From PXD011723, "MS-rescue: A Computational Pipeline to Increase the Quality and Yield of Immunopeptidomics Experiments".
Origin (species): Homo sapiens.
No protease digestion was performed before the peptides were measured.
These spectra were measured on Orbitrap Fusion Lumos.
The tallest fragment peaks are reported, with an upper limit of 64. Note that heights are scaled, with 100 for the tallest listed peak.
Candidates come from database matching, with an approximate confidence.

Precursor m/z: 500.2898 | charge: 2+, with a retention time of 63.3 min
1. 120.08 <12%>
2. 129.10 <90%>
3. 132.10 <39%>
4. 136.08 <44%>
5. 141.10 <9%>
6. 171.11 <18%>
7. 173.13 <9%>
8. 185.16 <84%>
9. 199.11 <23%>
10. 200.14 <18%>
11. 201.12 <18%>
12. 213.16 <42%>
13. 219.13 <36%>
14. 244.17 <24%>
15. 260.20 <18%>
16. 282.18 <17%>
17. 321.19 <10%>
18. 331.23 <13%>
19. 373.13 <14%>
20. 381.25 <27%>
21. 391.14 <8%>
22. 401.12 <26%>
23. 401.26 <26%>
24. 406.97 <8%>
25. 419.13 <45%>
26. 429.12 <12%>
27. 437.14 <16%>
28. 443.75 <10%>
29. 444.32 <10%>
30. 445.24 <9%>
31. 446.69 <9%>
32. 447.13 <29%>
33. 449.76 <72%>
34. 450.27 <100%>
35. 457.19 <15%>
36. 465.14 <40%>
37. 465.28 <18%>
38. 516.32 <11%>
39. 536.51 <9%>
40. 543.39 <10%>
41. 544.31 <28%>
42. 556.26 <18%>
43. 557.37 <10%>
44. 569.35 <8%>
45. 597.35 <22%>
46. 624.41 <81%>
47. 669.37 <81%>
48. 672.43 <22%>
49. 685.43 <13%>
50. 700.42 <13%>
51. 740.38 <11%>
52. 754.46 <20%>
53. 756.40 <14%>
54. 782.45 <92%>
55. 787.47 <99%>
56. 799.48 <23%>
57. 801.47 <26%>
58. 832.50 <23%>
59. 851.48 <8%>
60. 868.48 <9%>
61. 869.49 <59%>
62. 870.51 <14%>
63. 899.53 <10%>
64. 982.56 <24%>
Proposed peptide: TPEEVIAKL (confident)
Modifications: none; Calculated monoisotopic mass: 998.5648 Da; Precursor error: +0.2 ppm; Bonds covered: 8 of 8; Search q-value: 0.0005; Protein match: AP-4 complex subunit epsilon-1 (AP4E1, Q9UPM8); Protein positions: 529-537; Protein's organism: Homo sapiens; Neutral mass: 998.565 Da; Order not fixed by the main ion series: none
Identified fragments: y(1)+ at 132.10, y(2)+ at 260.20, y(3)+ at 331.23, y(4)+ at 444.32, y(5)+ at 543.39, y(6)+ at 672.43, y(7)+ at 801.47, y(8)++ at 449.76, b(2)+ at 199.11, b(4)+ at 457.19, b(5)+ at 556.26, b(7)+ at 740.38, b(8)+ at 868.48, a(2)+ at 171.11